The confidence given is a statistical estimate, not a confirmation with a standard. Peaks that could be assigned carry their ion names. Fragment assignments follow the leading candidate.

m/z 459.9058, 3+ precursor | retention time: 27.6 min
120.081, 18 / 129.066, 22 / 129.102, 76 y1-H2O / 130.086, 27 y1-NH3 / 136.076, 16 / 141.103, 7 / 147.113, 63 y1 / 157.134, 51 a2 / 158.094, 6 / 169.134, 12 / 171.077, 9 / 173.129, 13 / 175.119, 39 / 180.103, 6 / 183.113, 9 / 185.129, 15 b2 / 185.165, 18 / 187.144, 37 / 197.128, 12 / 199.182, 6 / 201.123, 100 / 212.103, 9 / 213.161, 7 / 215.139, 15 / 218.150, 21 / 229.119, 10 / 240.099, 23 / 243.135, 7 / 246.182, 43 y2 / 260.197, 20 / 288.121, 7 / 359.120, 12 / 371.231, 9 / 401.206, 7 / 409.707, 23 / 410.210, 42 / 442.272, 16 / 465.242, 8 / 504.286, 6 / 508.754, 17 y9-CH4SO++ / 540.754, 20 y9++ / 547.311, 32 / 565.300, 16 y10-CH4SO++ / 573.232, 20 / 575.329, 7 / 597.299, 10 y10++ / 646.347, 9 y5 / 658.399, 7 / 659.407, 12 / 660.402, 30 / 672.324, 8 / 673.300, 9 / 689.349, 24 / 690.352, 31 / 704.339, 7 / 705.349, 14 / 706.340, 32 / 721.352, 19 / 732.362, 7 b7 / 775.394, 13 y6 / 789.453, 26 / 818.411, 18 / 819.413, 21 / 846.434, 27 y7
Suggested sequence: ALLSM(+15.99)AEEDRVK, probability 0.99
PTMs: oxidation on M5
Molecular formula: C57H100N16O21S
Precursor error: -1.0 ppm
Intensity explained: 31%
Cleavages seen: 7 of 11
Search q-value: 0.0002
Precursor neutral mass: 1376.696 Da
Residues the ladder does not order: A1-L2, S4-M5, E8-R10

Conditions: Recorded for this sample: organism: Metallosphaera javensis; material: whole cells; treatment: none (host monoculture). Peptides were generated by digestion with trypsin. Spectra were acquired by HCD fragmentation; the instrument was Orbitrap Exploris 480.